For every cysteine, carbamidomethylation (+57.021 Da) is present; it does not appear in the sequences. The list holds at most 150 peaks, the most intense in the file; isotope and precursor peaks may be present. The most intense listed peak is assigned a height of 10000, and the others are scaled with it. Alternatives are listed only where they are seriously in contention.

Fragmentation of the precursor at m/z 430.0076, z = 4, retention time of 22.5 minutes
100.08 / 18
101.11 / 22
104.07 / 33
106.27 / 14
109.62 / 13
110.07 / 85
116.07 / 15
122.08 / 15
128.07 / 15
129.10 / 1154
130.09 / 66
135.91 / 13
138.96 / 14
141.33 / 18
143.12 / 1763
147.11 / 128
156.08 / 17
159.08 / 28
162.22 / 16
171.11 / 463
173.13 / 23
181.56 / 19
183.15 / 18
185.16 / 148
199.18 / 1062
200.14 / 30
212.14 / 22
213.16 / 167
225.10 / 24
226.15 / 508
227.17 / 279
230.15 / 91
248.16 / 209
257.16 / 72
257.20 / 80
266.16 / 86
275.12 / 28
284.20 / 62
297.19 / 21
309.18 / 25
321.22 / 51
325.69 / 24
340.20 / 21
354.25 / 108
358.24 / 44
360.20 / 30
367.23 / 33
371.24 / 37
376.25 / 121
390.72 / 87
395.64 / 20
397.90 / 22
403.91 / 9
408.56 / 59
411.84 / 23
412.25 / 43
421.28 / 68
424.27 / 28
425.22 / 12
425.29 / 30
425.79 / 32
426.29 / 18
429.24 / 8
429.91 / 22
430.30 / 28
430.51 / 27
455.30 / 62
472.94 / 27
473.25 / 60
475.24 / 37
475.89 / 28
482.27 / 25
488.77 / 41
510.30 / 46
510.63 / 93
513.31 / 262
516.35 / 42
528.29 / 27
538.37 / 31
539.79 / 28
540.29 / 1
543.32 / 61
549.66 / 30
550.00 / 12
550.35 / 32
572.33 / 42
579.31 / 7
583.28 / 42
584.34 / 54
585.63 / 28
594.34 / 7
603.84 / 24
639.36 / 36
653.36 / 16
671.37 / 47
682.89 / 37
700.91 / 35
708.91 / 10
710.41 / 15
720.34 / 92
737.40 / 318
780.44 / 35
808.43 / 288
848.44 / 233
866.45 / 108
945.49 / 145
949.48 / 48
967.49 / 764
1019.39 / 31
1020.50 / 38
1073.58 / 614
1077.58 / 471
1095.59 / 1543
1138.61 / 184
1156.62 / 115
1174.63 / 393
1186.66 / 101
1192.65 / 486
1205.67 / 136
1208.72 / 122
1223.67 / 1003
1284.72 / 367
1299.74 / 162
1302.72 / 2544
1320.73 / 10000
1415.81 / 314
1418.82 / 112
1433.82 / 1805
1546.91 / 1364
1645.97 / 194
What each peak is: 101.11 -> K immonium | 110.07 -> H immonium | 116.07 -> y(2)-NH3(2+) | 129.10 -> y(1)-H2O | 130.09 -> y(1)-NH3 | 143.12 -> a(2) | 147.11 -> y(1) | 171.11 -> b(2) | 185.16 -> internal-VL-CO | 199.18 -> internal-LL-CO | 213.16 -> internal-VL | 225.10 -> internal-SH | 226.15 -> internal-PK | 227.17 -> internal-LL | 230.15 -> y(2)-H2O | 248.16 -> y(2) | 257.16 -> y(4)(2+) | 257.20 -> internal-KK | 266.16 -> internal-HK | 275.12 -> internal-HH | 284.20 -> b(3) | 325.69 -> y(5)(2+) | 354.25 -> internal-PKK | 358.24 -> y(3)-H2O | 360.20 -> y(6)-H2O(2+) | 376.25 -> y(3) | 408.56 -> y(10)(3+) | 412.25 -> y(14)(4+) | 455.30 -> internal-PKKT | 475.24 -> y(8)-H2O(2+) | 513.31 -> y(4) | 584.34 -> internal-PKKTE | 594.34 -> b(11)-NH3(2+) | 671.37 -> internal-PKKTES | 737.40 -> y(6) | 848.44 -> y(7)-H2O | 866.45 -> y(7) | 949.48 -> y(8)-H2O | 967.49 -> y(8) | 1077.58 -> y(9)-H2O | 1095.59 -> y(9) | 1205.67 -> y(10)-H2O | 1223.67 -> y(10) | 1302.72 -> y(11)-H2O | 1320.73 -> y(11) | 1415.81 -> y(12)-H2O | 1433.82 -> y(12) | 1546.91 -> y(13) | 1645.97 -> y(14)
Best match: AVLLPKKTESHHKTK
Reliability: very strong, 99%
Modifications: none | Backbone bonds with an ion: 14 of 14 | Protein's organism: Homo sapiens | Precursor neutral mass: 1716.001 Da | Residues whose order the peaks leave open: none

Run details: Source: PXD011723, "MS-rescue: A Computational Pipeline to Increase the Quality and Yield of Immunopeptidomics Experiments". Taxon: Homo sapiens. Keep in mind that nobody digested this sample with a protease before measuring it. The instrument in this experiment was Orbitrap Fusion Lumos.